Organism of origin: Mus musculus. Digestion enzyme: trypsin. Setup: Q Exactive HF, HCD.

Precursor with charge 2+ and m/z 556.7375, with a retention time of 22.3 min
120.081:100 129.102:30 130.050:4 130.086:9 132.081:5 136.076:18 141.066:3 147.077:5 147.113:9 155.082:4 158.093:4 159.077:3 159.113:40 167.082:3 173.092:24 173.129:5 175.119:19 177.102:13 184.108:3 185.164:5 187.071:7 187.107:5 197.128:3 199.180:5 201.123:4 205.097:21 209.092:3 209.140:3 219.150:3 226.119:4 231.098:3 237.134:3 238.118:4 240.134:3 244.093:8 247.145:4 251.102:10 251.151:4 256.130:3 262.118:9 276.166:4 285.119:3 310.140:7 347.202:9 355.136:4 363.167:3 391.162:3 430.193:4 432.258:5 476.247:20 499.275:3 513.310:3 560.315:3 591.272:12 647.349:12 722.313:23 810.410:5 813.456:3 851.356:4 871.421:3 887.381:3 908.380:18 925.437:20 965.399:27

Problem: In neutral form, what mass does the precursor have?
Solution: That works out to 1111.460 Da: (m/z − 1.00728) × 2.

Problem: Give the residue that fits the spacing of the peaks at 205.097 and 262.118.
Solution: Gap: 57.021 | Match: glycine (G) | Residue mass: 57.021

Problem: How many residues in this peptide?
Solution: 10 amino acid residues.

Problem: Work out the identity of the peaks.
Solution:
120.081	immonium F
965.399	y(9)
173.092	AT internal
722.313	y(6)
205.097	b(2)
476.247	y(4)
175.119	y(1)
908.380	y(8)
177.102	a(2)
591.272	y(5)
347.202	y(3)
262.118	b(3)
244.093	GGE internal
187.071	GE internal
155.082	AT-H2O internal
276.166	y(2)
851.356	y(7)
158.093	y(1)-NH3
159.077	GE-CO internal
391.162	b(4)
363.167	a(4)

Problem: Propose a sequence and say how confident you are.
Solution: FGGEMDEATR
Probability correct: 0.99
Competing matches: none close